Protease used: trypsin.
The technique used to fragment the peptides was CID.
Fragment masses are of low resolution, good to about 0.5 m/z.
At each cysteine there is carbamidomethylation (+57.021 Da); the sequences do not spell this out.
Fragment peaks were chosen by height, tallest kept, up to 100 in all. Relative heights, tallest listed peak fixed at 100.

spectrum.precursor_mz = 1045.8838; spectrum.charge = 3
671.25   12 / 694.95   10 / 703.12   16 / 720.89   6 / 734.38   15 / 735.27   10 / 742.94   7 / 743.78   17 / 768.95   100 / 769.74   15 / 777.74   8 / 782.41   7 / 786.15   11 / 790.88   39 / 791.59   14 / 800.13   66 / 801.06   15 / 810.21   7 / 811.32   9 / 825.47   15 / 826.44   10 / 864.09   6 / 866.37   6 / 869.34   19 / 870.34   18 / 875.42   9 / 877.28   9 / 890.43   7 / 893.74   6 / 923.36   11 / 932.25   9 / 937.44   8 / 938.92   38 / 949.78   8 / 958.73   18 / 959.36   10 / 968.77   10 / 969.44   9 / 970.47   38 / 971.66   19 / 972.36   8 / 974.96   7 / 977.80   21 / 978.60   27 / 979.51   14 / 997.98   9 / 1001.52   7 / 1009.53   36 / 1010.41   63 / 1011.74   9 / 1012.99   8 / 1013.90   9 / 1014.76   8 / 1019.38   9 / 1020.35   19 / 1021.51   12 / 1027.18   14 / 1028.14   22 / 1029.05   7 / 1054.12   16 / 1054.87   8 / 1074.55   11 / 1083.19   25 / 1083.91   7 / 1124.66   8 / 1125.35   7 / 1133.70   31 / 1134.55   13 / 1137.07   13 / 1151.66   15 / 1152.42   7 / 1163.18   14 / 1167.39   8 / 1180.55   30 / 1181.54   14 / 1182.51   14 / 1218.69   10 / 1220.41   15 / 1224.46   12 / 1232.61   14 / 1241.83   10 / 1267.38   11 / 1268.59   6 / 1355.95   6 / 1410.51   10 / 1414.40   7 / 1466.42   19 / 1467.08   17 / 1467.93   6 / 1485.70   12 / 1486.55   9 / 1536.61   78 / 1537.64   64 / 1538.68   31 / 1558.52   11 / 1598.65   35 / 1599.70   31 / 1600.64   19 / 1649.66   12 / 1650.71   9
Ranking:
* GDLSQHATPLPTPAVLPGDSPITPTPEQIGK via the M+1 peak (fairly high)
Matched intensity: 49%
Bond coverage: 11 of 30
Observed mass: 3134.630 Da (M+1 peak)
Residues the ladder does not order: G1-T8, P9-L10, P13-V15, P17-G18, D19-S20, P21-I22, P24-T25, P26-K31
Annotated peaks: y6 = 671.25, y8 = 869.34, y9 = 970.47, y11 = 1180.55, y15 = 1536.61, y15++ = 768.95, y16 = 1649.66, y16++ = 825.47, y19++ = 959.36, y20++ = 1009.53, y23++ = 1163.18, b8 = 810.21, b10 = 1020.35, b15++ = 743.78, b16 = 1598.65, b16++ = 800.13, b18++ = 877.28, b20++ = 977.80, b22++ = 1083.19, b23++ = 1133.70, b25++ = 1232.61, b15-H2O++ = 734.38, b16-H2O++ = 790.88, b15 or b30-H2O++ = 1485.70, y9 13C = 971.66, b10 13C = 1021.51, y11 13C = 1181.54, y15 13C = 1537.64, b16 13C = 1599.70, y16 13C = 1650.71